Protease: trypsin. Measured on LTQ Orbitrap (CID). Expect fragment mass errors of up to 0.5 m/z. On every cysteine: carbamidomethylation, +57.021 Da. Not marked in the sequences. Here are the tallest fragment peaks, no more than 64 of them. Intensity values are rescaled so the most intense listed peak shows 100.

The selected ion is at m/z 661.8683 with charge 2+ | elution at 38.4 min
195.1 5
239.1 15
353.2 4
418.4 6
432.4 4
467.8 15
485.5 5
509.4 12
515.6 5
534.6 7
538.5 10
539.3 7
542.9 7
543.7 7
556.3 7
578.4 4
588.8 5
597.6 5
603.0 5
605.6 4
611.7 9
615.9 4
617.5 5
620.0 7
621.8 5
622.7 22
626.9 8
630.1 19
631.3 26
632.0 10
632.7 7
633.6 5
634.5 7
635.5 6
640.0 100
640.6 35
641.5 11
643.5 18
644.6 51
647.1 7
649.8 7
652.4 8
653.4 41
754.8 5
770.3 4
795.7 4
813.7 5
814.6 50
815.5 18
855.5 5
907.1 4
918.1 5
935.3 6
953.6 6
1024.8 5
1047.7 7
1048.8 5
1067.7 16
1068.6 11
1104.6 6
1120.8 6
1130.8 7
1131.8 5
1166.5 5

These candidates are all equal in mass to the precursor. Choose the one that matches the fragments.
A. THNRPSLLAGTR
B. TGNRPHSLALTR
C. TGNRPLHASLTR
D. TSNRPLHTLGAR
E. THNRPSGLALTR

THNRPSGLALTR, choice E. Matching the b and y ions to the spectrum gives 9 for A, 4 for B, 3 for C, 5 for D and 11 for E.

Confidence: confident
Peak labels: y8+ (814.6) | y8+ iso1 (815.5) | y10-NH3+ (1067.7) | b2+ (239.1) | b9++ (467.8) | b4+ (509.4) | y10-NH3+ iso1 (1068.6) | y11++ (611.7) | b11-H2O+ (1130.8) | b10+ (1047.7) | y10++ (542.9) | y9-NH3+ (953.6) | b11-H2O+ iso1 (1131.8) | b10+ iso1 (1048.8) | a5+ (578.4) | b3+ (353.2)